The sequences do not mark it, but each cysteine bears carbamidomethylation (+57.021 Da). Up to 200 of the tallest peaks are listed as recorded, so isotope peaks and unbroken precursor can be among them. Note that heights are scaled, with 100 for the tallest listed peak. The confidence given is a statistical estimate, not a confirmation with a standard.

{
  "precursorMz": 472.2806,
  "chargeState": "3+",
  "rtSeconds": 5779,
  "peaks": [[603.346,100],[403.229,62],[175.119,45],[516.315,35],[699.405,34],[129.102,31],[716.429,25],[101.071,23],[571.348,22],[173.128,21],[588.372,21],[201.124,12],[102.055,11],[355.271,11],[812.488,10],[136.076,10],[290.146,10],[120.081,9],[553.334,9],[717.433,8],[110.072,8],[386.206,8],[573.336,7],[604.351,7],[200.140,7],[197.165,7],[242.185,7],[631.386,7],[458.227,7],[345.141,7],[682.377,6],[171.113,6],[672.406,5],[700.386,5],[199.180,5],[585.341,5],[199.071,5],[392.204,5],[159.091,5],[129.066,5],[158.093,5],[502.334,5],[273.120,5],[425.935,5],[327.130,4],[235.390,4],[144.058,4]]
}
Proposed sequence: KLISEQLSIIDR 0.99
Modifications: none; Chemical formula: C62H111N17O20; Calculated mass: 1413.8191 Da; Error: +0.6 ppm; Bonds covered: 9 of 11; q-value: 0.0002; From protein: Cytochrome B translational activator CBS2 (CBS2, P14905); Location: 283-294; Neutral mass: 1413.820 Da; Order not fixed by the main ion series: K1-L2, S4-E5
Interpreted peaks: y1 = 175.119; y2 = 290.146; y3 = 403.229; y4 = 516.315; y5 = 603.346; y6 = 716.429; b2 = 242.185; b3 = 355.271; b5 = 571.348; b6 = 699.405; b7 = 812.488; y1-NH3 = 158.093; y2-NH3 = 273.120; y3-NH3 = 386.206; y5-H2O = 585.341; b5-H2O = 553.334; b6-NH3 = 682.377; internal IS-CO = 173.128; internal IS = 201.124; internal SEQ-H2O = 327.130; internal SEQ = 345.141; internal ISEQ = 458.227; immonium Q = 101.071; immonium E = 102.055; y5 isotope = 604.351; y6 isotope = 717.433

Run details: Material from Saccharomyces cerevisiae was analysed. Sample details: material: mitochondria. The digestion used trypsin. Measurements were performed with Orbitrap Exploris 480 as the instrument.